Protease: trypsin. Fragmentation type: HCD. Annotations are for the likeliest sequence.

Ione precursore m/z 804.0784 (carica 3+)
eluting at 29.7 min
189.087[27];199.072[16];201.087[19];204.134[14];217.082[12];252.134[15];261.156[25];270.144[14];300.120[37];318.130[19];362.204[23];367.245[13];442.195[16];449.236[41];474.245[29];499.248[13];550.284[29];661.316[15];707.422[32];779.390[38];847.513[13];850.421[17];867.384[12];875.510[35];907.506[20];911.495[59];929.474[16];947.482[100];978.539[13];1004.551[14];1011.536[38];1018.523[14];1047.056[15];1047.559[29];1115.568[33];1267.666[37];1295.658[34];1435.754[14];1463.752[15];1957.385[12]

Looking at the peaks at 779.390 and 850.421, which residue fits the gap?
Between the peaks lies a gap of 71.031, matching alanine (A), for which the residue mass is 71.037.

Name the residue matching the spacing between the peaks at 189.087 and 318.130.
The step is 129.043; glutamate (E) has residue mass 129.043 and matches it.

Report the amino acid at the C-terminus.
K (lysine).

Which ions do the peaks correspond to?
{"204.13": "y2 +GK", "261.16": "y3 +G", "362.20": "y4 +T", "449.24": "y5 +S", "550.28": "y6 +T", "779.39": "y8 +TQ", "850.42": "y9 +A", "947.48": "y10 +P", "474.25": "y10(2+)", "1018.52": "y11 +A", "1115.57": "y12 +P", "911.50": "y19(2+)", "1011.54": "y21(2+) +AE", "1047.06": "y22(2+) +A", "189.09": "b2 +TS", "318.13": "b3 +E", "1295.66": "b13", "1463.75": "b15 +PA", "661.32": "y7-17", "929.47": "y10-18", "300.12": "b3-18", "442.20": "b5-18", "1267.67": "a13", "1435.75": "a15", "199.07": "internal SE-18", "201.09": "internal EA", "217.08": "internal SE", "252.13": "internal PTA-18", "270.14": "internal PTA", "367.25": "internal PIR", "1047.56": "y22(2+) iso1"}

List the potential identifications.
TSEAAEPIRPTAAPAPATQTSTGGK, probability 99%

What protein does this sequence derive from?
Protein BatD (CT0078, Q8KG90), residues 344 to 368.